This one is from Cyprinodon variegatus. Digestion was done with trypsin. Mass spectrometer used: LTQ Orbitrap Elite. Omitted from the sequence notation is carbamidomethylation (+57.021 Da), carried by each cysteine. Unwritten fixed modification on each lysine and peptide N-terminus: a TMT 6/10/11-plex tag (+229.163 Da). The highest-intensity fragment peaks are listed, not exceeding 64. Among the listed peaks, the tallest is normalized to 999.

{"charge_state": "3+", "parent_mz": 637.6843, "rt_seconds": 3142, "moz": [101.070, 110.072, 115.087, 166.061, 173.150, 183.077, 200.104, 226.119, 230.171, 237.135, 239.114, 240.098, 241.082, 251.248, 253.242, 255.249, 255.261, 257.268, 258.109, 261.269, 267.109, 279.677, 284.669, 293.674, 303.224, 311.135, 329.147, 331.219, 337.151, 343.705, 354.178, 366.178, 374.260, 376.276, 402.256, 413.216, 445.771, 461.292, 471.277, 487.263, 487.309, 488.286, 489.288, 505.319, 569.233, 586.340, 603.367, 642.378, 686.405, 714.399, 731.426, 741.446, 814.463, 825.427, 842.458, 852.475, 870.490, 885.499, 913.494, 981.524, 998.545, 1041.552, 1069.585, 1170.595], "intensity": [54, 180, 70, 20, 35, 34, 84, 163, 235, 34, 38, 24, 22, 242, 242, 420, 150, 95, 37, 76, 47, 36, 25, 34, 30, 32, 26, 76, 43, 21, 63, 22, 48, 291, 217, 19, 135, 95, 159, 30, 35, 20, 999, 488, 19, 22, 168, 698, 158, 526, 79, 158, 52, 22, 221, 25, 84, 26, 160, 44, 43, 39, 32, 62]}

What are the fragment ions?
y1 at 376.276; y2 at 505.319; y3 at 642.378; y4 at 741.446; y5 at 870.490; y6 at 998.545; y7 at 1069.585; b1 at 331.219; b2 at 402.256; b3 at 489.288; b4 at 586.340; b5 at 714.399; b6 at 842.458; b7 at 913.494; b8 at 1041.552; b9 at 1170.595; y2-H2O at 487.309; y5-H2O at 852.475; y6-NH3 at 981.524; b3-H2O at 471.277; b6-NH3 at 825.427; a1 at 303.224; a2 at 374.260; a3 at 461.292; a5 at 686.405; a6 at 814.463; a7 at 885.499; int. QA at 200.104; int. PQ at 226.119; int. VH at 237.135; int. HE-CO at 239.114; int. QE-H2O at 240.098; int. QE at 258.109; int. HE at 267.109; int. AQE-H2O at 311.135; int. AQE at 329.147; int. PQQ at 354.178; int. EVH at 366.178; imm Q at 101.070; imm H at 110.072; intact tag at 230.171

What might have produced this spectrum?
TASPQQAQEVHEK
How sure: high

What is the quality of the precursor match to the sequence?
m/z (calc) = 637.6827; error = +2.5 ppm.

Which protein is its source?
Triosephosphate isomerase (A0A3Q2DJX4), residues 174 to 186.

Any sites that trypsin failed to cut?
Zero missed sites.

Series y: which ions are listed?
y1, y2, y3, y4, y5, y6 and y7.